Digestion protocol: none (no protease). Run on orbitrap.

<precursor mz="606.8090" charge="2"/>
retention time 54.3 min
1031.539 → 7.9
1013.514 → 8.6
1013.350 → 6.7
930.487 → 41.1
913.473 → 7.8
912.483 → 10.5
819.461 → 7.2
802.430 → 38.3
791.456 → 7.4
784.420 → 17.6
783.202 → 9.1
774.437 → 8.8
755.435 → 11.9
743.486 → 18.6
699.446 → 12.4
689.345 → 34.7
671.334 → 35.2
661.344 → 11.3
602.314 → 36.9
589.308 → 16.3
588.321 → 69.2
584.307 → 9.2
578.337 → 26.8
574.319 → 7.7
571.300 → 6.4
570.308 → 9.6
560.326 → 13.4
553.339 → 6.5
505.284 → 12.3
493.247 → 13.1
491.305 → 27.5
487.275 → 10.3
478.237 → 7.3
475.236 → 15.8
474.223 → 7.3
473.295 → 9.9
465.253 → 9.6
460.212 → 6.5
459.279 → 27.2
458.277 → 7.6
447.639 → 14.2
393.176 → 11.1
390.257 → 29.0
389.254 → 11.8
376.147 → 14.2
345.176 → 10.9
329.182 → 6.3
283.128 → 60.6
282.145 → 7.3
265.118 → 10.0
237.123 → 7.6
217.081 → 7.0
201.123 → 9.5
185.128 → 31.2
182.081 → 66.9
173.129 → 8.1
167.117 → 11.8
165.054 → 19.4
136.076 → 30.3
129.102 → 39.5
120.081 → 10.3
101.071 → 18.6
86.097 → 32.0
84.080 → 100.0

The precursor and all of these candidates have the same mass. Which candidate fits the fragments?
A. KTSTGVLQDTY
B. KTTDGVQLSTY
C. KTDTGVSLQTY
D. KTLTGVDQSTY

Answer: C

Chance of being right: 99%
Matched peaks:
182.081 y1 +Y
283.128 y2 +T
345.176 b3 +KTD
602.314 b6 +TGV
689.345 b7 +S
802.430 b8 +L
930.487 b9 +Q
1031.539 b10 +T
265.118 y2-H2O
393.176 y3-H2O
584.307 b6-H2O
671.334 b7-H2O
784.420 b8-H2O
912.483 b9-H2O
574.319 a6
774.437 a8
329.182 int. SLQ
84.080 imm K-NH3
86.097 imm L/I
101.071 imm Q
136.076 imm Y